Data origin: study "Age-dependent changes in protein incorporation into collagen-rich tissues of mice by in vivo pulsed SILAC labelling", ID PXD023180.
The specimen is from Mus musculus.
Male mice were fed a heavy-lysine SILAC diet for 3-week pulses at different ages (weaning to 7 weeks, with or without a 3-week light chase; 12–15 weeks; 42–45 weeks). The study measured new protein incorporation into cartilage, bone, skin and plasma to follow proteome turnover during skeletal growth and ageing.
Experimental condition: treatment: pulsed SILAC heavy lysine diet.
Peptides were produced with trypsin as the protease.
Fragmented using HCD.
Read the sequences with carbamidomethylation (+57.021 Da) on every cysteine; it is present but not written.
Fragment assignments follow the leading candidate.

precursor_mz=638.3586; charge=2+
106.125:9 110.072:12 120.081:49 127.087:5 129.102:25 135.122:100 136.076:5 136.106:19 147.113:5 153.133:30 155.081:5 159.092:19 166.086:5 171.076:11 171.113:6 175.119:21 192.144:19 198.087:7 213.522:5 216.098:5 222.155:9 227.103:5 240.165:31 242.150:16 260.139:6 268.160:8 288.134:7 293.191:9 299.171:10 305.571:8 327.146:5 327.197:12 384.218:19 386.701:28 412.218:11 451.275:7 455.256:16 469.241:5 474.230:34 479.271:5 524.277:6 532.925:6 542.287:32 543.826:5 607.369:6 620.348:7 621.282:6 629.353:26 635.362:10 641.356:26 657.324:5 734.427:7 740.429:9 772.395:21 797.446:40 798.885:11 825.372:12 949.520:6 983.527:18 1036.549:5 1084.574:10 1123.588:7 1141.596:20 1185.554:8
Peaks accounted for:
m/z 153.133: y(1)
m/z 240.165: y(2)
m/z 327.197: y(3)
m/z 384.218: y(4)
m/z 455.256: y(5)
m/z 542.287: y(6)
m/z 641.356: y(7)
m/z 740.429: y(8)
m/z 797.446: y(9)
m/z 983.527: y(10)
m/z 1084.574: y(11)
m/z 1141.596: y(12)
m/z 192.144: b(2)
m/z 293.191: b(3)
m/z 479.271: b(4)
m/z 635.362: b(6)
m/z 734.427: b(7)
m/z 949.520: b(10)
m/z 1036.549: b(11)
m/z 1123.588: b(12)
m/z 135.122: y(1)-H2O
m/z 136.106: y(1)-NH3
m/z 222.155: y(2)-H2O
m/z 524.277: y(6)-H2O
m/z 175.119: b(2)-NH3
m/z 451.275: a(4)
m/z 607.369: a(6)
m/z 629.353: p-H2O++
m/z 198.087: internal SAG-H2O
m/z 216.098: internal SAG
m/z 260.139: internal TW-CO
m/z 288.134: internal TW
m/z 159.092: immonium W
Ranked matches: {"K[Label:13C(6)]GTWGVVSAGSSK[Label:13C(6)]": "confident, 99%"}
Mods: a heavy SILAC label on K1 and a heavy SILAC label on K13; Elemental formula: C43[13C]12H90N16O18; Calculated mass: 1274.7022 Da; Precursor mass error: +0.4 ppm; Share of listed intensity explained: 62%; Bond coverage: 12 of 12; Protein's organism: Mus musculus; Measured neutral mass: 1274.703 Da; Stretches of unproven order: none